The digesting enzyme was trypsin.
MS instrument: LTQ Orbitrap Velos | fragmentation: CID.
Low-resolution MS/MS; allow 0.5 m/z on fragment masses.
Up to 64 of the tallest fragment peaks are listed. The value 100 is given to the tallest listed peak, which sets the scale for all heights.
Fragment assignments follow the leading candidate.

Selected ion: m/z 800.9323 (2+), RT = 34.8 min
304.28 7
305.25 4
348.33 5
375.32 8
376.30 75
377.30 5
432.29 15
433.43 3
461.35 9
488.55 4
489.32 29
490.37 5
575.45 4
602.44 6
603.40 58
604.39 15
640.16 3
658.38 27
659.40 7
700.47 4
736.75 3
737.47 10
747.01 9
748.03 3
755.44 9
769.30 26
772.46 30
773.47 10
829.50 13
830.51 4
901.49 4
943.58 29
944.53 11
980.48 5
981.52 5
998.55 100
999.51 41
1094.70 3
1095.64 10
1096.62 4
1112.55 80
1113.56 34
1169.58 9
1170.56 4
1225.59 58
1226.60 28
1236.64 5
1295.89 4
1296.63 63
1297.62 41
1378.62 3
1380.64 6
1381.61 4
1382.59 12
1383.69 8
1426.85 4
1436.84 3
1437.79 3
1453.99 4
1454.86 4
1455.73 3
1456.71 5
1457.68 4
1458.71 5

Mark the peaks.
432.29: y4
658.38: y6
772.46: y7
901.49: y8
998.55: y9
1112.55: y10
1225.59: y11
376.30: b1
489.32: b2
603.40: b3
700.47: b4
829.50: b5
943.58: b6
1169.58: b8
1426.85: b11
755.44: y7-17
980.48: y9-18
348.33: a1
461.35: a2
575.45: a3
377.30: b1 M+1
433.43: y4 M+1
490.37: b2 M+1
604.39: b3 M+1
659.40: y6 M+1
773.47: y7 M+1
830.51: b5 M+1
944.53: b6 M+1
999.51: y9 M+1
1113.56: y10 M+1
1170.56: b8 M+1
1226.60: y11 M+1

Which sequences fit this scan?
{"[+304.2054]-AINPENPESVAR": "near certain"}

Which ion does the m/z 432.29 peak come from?
You are looking at y4 at m/z 432.29, which corresponds to the last 4 residues (SVAR), charge 1+.